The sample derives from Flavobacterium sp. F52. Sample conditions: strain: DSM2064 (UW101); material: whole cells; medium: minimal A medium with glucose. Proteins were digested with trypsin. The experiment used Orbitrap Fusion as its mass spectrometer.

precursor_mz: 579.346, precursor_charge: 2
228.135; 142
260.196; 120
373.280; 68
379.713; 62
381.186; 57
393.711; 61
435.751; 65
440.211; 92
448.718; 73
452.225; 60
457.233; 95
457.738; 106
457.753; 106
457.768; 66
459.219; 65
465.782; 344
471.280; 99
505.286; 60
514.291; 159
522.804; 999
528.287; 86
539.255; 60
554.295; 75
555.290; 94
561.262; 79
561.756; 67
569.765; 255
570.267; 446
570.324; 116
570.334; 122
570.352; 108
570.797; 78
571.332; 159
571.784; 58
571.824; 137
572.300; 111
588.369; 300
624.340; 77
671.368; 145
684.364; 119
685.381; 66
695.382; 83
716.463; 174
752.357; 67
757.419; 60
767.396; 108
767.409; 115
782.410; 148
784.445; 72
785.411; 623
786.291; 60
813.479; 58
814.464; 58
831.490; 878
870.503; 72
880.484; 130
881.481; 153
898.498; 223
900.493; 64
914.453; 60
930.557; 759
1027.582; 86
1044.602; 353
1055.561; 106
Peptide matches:
#1 INVDKNTIIK (confidence 0.99)
Mods: none
Backbone bonds with an ion: 8 of 9
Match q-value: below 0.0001
Observed mass: 1156.677 Da
Stretches of unproven order: I9-K10
Peak annotations:
228.135; 142 "b2"
260.196; 120 "y2"
373.280; 68 "y3"
379.713; 62 "n/a"
381.186; 57 "n/a"
393.711; 61 "n/a"
435.751; 65 "n/a"
440.211; 92 "n/a"
448.718; 73 "n/a"
452.225; 60 "n/a"
457.233; 95 "n/a"
457.738; 106 "n/a"
457.753; 106 "n/a"
457.768; 66 "n/a"
459.219; 65 "internal DKNT"
465.782; 344 "y8^2+"
471.280; 99 "n/a"
505.286; 60 "n/a"
514.291; 159 "y9-17^2+"
522.804; 999 "y9^2+"
528.287; 86 "n/a"
539.255; 60 "n/a"
554.295; 75 "n/a"
555.290; 94 "n/a"
561.262; 79 "n/a"
561.756; 67 "n/a"
569.765; 255 "n/a"
570.267; 446 "n/a"
570.324; 116 "b5"
570.334; 122 "n/a"
570.352; 108 "n/a"
570.797; 78 "n/a"
571.332; 159 "n/a"
571.784; 58 "n/a"
571.824; 137 "n/a"
572.300; 111 "n/a"
588.369; 300 "y5"
624.340; 77 "n/a"
671.368; 145 "n/a"
684.364; 119 "b6"
685.381; 66 "n/a"
695.382; 83 "n/a"
716.463; 174 "y6"
752.357; 67 "n/a"
757.419; 60 "a7"
767.396; 108 "n/a"
767.409; 115 "b7-18"
782.410; 148 "n/a"
784.445; 72 "n/a"
785.411; 623 "b7"
786.291; 60 "n/a"
813.479; 58 "y7-18"
814.464; 58 "y7-17"
831.490; 878 "y7"
870.503; 72 "a8"
880.484; 130 "b8-18"
881.481; 153 "n/a"
898.498; 223 "b8"
900.493; 64 "n/a"
914.453; 60 "n/a"
930.557; 759 "y8"
1027.582; 86 "y9-17"
1044.602; 353 "y9"
1055.561; 106 "n/a"